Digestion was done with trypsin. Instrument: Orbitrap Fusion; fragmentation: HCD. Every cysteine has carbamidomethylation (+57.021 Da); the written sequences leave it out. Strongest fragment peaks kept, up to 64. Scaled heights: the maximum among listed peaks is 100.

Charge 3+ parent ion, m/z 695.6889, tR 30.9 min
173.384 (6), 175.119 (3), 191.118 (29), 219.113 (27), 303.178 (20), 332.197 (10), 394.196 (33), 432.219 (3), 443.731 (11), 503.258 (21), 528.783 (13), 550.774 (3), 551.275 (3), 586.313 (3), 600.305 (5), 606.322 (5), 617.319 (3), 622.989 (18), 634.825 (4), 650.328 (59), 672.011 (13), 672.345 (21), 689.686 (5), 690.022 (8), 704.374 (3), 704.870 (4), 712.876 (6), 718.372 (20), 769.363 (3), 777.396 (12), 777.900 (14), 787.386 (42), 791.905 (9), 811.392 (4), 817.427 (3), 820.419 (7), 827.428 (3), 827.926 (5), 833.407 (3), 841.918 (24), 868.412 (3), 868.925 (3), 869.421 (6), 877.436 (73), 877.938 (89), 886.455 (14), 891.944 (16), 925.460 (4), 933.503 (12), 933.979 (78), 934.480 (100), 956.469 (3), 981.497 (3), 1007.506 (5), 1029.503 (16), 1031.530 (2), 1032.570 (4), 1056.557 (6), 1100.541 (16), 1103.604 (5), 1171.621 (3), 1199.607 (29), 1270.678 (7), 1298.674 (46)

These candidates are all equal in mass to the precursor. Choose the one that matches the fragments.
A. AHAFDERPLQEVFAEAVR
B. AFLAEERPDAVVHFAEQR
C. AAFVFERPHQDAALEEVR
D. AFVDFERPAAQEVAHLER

B, AFLAEERPDAVVHFAEQR. In terms of matched b and y ions, the counts are 2 for A, 31 for B, 4 for C and 5 for D.

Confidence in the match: very high, 99%
Identified fragments:
175.12 → y_1
191.12 → a_2
219.11 → b_2
303.18 → y_2
332.20 → b_3
394.20 → y_6^2
432.22 → y_3
443.73 → y_7^2
503.26 → y_4
528.78 → y_9^2
550.77 → b_10^2
551.28 → b_10^2 M+1
600.31 → b_11^2
622.99 → y_16^3
634.83 → y_11^2
650.33 → y_5
672.01 → y_17^3
672.35 → y_17^3 M+1
689.69 → p-H2O^3
690.02 → p-H2O^3 M+1
712.88 → y_12^2
718.37 → b_13^2
777.40 → y_13^2
777.90 → y_13^2 M+1
787.39 → y_6
791.91 → b_14^2
817.43 → b_7
827.43 → b_15^2
827.93 → b_15^2 M+1
833.41 → y_14-NH3^2
841.92 → y_14^2
868.93 → y_15-NH3^2
869.42 → y_7-NH3
877.44 → y_15^2
877.94 → y_15^2 M+1
886.46 → y_7
891.94 → b_16^2
925.46 → y_16-NH3^2
933.98 → y_16^2
934.48 → y_16^2 M+1
1007.51 → y_17^2
1029.50 → b_9
1056.56 → y_9
1100.54 → b_10
1199.61 → b_11
1270.68 → a_12
1298.67 → b_12